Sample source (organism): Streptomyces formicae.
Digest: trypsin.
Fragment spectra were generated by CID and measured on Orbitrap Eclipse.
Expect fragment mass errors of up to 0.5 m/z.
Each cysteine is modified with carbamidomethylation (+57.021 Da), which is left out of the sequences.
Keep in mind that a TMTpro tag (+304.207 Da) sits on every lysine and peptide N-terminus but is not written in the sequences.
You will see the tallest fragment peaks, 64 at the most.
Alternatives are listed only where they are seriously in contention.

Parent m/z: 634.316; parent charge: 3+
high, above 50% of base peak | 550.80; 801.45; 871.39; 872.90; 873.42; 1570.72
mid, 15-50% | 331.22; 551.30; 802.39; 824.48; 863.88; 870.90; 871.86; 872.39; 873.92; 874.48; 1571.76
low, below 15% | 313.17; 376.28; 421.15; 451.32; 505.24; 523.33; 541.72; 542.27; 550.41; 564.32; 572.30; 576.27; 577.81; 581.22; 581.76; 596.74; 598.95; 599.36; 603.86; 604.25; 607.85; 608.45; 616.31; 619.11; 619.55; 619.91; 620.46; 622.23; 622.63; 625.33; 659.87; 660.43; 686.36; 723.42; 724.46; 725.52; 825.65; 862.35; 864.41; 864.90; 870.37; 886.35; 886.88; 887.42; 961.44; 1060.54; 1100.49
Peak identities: 550.80 -> y8 2+ | 801.45 -> b4 | 1570.72 -> b10 | 1571.76 -> b10 iso1 | 824.48 -> y6-NH3 | 863.88 -> b11 2+ | 331.22 -> y2 | 802.39 -> b4 iso1 | 523.33 -> b2 | 576.27 -> y4-NH3 | 961.44 -> b5 | 581.22 -> b7 2+ | 686.36 -> b3 | 723.42 -> y5-NH3 | 599.36 -> y9-H2O 2+ | 421.15 -> y6 2+ | 608.45 -> y9 2+ | 541.72 -> y8-H2O 2+ | 572.30 -> b7-H2O 2+ | 1060.54 -> b6 | 825.65 -> y6-NH3 iso1 | 313.17 -> y2-H2O | 376.28 -> b1 | 1100.49 -> y8 | 505.24 -> b2-H2O
Hits: {"AFYDCVTFFDRR": 0.99}
Mods: only the fixed ones
Formula: C81[13C]7H126N20[15N]2O23S
Cleavages seen: 9 of 11
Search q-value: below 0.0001
From protein: Putative oxidoreductase (Putative secreted protein) (KY5_7082, A0A291QJV4)
Taxon: Streptomyces formicae
Residues whose order the peaks leave open: F8-D10